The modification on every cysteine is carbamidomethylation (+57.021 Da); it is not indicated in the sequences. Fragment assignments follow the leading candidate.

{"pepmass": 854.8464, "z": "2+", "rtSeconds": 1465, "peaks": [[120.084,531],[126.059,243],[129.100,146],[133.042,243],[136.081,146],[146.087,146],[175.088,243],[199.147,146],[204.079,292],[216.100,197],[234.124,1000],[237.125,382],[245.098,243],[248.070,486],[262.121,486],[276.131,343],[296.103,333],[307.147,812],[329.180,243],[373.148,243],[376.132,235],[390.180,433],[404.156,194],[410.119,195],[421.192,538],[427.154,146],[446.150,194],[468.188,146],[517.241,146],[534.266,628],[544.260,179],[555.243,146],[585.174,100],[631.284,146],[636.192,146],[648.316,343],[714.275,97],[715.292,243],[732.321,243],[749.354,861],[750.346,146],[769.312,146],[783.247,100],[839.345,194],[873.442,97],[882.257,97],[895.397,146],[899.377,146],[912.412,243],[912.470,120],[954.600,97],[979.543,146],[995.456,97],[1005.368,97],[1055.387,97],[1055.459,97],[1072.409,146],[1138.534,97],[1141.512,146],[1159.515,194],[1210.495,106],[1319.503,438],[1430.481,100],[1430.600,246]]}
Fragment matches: 307.147 is y2, 421.192 is y3, 534.266 is y4, 648.316 is y5, 749.354 is y6, 912.412 is y7, 1319.503 is y10, 262.121 is b2, 390.180 is b3, 404.156 is y3-NH3, 517.241 is y4-NH3, 631.284 is y5-NH3, 732.321 is y6-NH3, 895.397 is y7-NH3, 715.292 is y11-H2O^2, 373.148 is b3-NH3, 234.124 is a2, 216.100 is int(TN), 248.070 is int(CS), 329.180 is int(TNL), 376.132 is int(QCS), 133.042 is immonium C(cam)
Best match: NFQCSCYTNLNCK
Chance of being right: 99%
Other candidates: none found
PTMs: only the fixed ones | Chemical formula: C69H105N21O24S3 | Theoretical neutral mass: 1707.6803 Da | Explained intensity: 54% | Source protein: Hyaluronidase PH-20 (SPAM1, P38566) | Protein positions: 436-448 | Neutral mass: 1707.678 Da | Residues the ladder does not order: N1-F2, C4-C6, C12-K13

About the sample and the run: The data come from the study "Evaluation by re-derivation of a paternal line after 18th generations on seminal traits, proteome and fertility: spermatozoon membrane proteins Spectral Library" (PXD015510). Sample species: Oryctolagus cuniculus cuniculus. The study asks whether 18 generations of selection for daily growth in a paternal rabbit line changed seminal traits, seminal plasma and sperm proteome, and fertility, comparing two groups re-derived from vitrified embryos. This dataset is the spectral library for spermatozoon membrane proteins, built from a pool of all membrane samples. Sample conditions: strain: paternal line R; material: spermatozoa. The protease here was trypsin. Measurements were performed with TripleTOF 5600 as the instrument.